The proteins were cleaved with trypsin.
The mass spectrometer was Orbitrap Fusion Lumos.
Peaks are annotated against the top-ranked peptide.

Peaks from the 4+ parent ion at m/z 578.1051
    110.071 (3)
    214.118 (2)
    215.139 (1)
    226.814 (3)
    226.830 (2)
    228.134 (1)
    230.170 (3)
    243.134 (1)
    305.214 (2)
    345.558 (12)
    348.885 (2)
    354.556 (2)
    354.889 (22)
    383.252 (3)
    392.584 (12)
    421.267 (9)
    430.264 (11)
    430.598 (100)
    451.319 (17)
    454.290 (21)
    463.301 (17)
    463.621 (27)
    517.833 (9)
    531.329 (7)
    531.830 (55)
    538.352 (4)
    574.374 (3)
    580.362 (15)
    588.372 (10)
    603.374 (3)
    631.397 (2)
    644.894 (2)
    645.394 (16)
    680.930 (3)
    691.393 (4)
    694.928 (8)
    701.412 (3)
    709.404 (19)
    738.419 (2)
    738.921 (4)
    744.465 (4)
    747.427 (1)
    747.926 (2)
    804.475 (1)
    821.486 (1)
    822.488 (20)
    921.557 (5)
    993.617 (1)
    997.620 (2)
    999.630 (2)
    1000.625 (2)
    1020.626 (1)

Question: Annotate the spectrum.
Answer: b6^3 = 430.598, b4^2 = 531.830, b7^3 = 463.621, b4^3 = 354.889, y4 = 822.488, y3 = 709.404, y1 = 451.319, b3^2 = 463.301, b6^2 = 645.394, y2 = 580.362, b5^3 = 392.584, b5^2 = 588.372, b7^2 = 694.928, y5 = 921.557, y3-H2O = 691.393, b8^2 = 744.465, imm(H) = 110.071, cleaved tag = 305.214, internal-NV = 214.118, y4-H2O = 804.475, internal-IN = 228.134, internal-LE-CO = 215.139, internal-LE = 243.134, y6 = 1020.626

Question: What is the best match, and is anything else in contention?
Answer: [+304.2071]-K[+304.2071]TSHINVVLEEK[+304.2071], 99%

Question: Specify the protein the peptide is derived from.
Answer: Large ribosomal subunit protein uL22 (rplV, Q6MJ19), residues 99 to 110.

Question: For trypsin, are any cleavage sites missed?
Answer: The number of missed sites is 1: after K1.

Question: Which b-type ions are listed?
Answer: b3, b4, b5, b6, b7 and b8.

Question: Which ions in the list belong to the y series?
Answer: y1, y2, y3, y4, y5 and y6.